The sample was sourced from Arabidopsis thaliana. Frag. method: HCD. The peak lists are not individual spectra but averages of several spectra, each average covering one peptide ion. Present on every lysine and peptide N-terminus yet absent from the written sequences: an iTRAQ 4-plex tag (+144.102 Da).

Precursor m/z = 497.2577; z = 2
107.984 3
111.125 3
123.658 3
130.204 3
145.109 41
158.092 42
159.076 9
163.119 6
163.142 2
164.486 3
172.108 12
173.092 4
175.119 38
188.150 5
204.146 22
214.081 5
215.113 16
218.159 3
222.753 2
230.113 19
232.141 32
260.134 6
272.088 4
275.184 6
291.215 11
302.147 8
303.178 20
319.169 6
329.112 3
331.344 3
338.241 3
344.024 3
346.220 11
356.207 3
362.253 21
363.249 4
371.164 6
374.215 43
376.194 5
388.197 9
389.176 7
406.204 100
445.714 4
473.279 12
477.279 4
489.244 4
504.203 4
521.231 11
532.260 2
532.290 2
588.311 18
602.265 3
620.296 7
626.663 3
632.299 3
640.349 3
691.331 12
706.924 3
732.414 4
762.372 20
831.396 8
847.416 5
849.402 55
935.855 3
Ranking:
#1 SAAVDSSGR: 0.99
Modified residues: only the fixed ones
Theoretical neutral mass: 992.5009 Da
Order taken from the database: none
Fragment assignments: 406.204 [y4]; 374.215 [b3]; 158.092 [y1-NH3]; 145.109 [whole tag]; 175.119 [y1]; 232.141 [b1]; 204.146 [a1]; 762.372 [b7]; 303.178 [b2]; 588.311 [b5]; 215.113 [y2-NH3]; 473.279 [b4]; 691.331 [y7]; 521.231 [y5]; 346.220 [a3]; 388.197 [y4-H2O]; 302.147 [y3-NH3]; 620.296 [y6]; 389.176 [y4-NH3]; 275.184 [a2]; 319.169 [y3]; 504.203 [y5-NH3]; 356.207 [b3-H2O]